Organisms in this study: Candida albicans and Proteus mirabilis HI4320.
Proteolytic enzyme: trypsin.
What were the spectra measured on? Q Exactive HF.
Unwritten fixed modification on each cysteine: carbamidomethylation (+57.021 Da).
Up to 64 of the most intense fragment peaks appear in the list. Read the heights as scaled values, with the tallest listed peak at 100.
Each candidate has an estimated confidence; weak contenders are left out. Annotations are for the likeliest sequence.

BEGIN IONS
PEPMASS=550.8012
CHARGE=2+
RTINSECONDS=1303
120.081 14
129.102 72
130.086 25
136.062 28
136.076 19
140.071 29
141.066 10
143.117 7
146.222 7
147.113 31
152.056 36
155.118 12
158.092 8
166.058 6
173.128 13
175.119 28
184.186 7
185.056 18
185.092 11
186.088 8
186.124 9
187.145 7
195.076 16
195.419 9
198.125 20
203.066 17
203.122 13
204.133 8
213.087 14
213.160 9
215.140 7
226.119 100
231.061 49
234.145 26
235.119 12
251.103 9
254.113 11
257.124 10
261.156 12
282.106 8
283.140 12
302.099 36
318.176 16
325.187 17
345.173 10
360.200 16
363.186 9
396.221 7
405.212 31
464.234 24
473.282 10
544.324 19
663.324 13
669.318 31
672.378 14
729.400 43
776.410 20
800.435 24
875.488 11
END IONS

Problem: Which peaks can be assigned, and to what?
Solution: y1 +K at 147.113 | y2 +S at 234.145 | y3 +E at 363.186 | y4 +T at 464.234 | y6 +AQ at 663.324 | y7 +L at 776.410 | y8 +V at 875.488 | b2 +PQ at 226.119 | b3 +V at 325.187 | y1-18 at 129.102 | y1-17 at 130.086 | y3-18 at 345.173 | a2 at 198.125

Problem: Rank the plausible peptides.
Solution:
  PQVLAQTESK 0.99

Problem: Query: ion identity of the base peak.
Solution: m/z 226.119 represents b2, namely the first 2 residues (PQ), charge 1+.

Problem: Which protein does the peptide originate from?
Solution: UDP-N-acetyl-D-mannosaminuronic acid transferase (wecG, B4F1W8, Proteus mirabilis), residues 117 to 126.

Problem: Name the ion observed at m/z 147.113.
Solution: That's y1 at m/z 147.113, in other words the last residue (K), charge 1+.

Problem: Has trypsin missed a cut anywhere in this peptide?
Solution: The peptide contains none.